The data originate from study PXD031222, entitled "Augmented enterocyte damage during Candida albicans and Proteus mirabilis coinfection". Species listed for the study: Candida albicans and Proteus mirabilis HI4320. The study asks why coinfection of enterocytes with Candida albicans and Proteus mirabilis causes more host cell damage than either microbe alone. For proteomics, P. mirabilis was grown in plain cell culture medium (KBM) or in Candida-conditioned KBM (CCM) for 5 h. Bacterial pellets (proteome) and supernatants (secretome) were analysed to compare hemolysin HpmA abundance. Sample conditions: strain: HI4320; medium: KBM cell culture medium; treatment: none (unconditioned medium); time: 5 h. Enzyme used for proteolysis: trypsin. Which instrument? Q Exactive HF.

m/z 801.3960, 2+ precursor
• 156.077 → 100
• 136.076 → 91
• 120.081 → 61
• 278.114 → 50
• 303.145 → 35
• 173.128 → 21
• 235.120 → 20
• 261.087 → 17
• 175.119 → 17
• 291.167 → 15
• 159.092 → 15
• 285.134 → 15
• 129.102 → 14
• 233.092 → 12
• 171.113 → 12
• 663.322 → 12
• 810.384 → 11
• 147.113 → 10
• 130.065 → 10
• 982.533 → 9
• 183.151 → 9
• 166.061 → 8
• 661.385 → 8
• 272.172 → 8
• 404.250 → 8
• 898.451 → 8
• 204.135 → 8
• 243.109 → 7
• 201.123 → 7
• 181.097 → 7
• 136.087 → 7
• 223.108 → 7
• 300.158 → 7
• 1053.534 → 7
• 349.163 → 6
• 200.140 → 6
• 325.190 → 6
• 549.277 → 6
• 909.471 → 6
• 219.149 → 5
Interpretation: YNLPHNSLNFVFH (confidence 0.75) / other (confidence 0.25)
Fragment ions: 156.077 [y1], 303.145 [y2], 549.277 [y4], 663.322 [y5], 278.114 [b2], 285.134 [y2-H2O], 261.087 [b2-NH3], 173.128 [internal SL-CO], 201.123 [internal SL], 235.120 [internal PH], 325.190 [internal NLP], 349.163 [internal PHN], 120.081 [immonium F], 136.076 [immonium Y]